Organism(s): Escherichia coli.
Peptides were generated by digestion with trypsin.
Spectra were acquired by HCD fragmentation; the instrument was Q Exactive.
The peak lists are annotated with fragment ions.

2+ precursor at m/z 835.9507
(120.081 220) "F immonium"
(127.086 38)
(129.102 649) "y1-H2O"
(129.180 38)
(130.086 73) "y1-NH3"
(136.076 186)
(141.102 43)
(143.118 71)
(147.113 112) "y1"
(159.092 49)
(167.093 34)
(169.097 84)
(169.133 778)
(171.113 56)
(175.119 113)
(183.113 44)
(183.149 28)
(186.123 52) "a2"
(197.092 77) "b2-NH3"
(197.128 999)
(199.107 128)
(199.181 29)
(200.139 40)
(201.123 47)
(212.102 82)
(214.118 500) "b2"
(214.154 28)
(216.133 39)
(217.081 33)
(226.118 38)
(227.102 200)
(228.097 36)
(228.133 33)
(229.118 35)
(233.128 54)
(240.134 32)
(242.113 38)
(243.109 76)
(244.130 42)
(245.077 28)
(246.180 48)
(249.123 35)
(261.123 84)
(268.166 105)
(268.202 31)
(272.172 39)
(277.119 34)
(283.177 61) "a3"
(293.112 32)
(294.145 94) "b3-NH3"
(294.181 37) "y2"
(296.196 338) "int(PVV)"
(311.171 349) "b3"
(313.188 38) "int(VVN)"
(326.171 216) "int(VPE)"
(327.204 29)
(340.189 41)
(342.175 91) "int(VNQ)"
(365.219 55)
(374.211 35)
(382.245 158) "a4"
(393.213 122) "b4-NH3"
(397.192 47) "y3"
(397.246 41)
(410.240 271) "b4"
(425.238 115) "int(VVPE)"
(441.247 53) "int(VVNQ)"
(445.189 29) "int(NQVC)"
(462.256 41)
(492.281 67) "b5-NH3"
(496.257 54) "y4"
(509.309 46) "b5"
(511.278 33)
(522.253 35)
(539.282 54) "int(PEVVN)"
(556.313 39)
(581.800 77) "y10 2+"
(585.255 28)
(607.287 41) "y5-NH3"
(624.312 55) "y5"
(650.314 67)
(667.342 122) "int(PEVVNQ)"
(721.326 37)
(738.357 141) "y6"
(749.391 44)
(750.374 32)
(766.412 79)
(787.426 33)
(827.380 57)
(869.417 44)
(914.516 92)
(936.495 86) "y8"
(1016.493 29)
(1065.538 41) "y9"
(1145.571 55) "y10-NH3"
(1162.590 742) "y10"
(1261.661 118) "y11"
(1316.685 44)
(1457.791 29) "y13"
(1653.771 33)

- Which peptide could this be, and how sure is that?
  VNPVVPEVVNQVCFK
Confidence in the match: 0.99
Other possibilities: none

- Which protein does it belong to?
  Aspartate ammonia-lyase (aspA, Q8XDS0), residues 328 to 342.

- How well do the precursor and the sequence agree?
  Using the theoretical m/z of 835.9504, one obtains an error of +0.4 ppm.